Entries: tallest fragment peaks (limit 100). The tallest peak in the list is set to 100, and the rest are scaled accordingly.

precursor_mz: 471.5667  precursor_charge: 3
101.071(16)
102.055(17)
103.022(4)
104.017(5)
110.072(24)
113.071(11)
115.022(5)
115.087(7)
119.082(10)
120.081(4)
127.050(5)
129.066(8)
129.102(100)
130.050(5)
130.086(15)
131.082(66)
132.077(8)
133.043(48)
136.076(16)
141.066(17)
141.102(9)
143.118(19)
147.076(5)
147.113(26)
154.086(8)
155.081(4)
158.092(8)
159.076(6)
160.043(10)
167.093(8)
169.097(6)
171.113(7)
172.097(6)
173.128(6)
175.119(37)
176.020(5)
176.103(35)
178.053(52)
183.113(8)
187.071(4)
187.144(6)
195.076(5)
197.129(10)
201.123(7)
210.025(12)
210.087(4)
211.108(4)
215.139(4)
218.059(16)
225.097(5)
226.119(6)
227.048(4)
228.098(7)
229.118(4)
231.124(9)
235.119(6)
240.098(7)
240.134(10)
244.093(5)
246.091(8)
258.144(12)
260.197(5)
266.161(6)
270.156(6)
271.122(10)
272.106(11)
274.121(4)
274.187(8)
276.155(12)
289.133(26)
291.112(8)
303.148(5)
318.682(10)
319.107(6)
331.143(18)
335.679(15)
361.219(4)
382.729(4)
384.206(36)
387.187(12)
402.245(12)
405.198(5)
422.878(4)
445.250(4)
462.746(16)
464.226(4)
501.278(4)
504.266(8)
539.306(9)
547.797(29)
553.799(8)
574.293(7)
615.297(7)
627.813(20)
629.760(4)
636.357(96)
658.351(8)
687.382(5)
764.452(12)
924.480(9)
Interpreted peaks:
m/z 175.119: y1 +R
m/z 274.187: y2 +V
m/z 402.245: y3 +Q
m/z 539.306: y4 +H
m/z 270.156: y4++
m/z 636.357: y5 +P
m/z 318.682: y5++
m/z 764.452: y6 +K
m/z 382.729: y6++
m/z 924.480: y7 +C[Carbamidomethyl]
m/z 462.746: y7++
m/z 547.797: y9++ +GL
m/z 627.813: y10++ +C[Carbamidomethyl]
m/z 159.076: b1 +[Carbamidomethyl]-T
m/z 319.107: b2 +C[Carbamidomethyl]
m/z 158.092: y1-NH3
m/z 131.082: a1
m/z 291.112: a2
m/z 331.143: C[Carbamidomethyl]GL internal
m/z 101.071: Imm-Q
m/z 110.072: Imm-H
m/z 133.043: Imm-C(cam)
Suggested sequence: [Carbamidomethyl]-TC[Carbamidomethyl]GLC[Carbamidomethyl]KPHQVR (good, 85%)
Mass error: -2.1 ppm; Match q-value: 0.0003; Stretches of unproven order: G3-L4

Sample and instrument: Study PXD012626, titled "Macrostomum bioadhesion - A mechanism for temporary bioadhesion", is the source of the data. In terms of species, the sample is from Macrostomum lignano. Sample conditions: strain: DV1; material: adhesive footprints. Enzyme used for proteolysis: trypsin. Peptides were fragmented with HCD and the spectra were recorded on Q Exactive.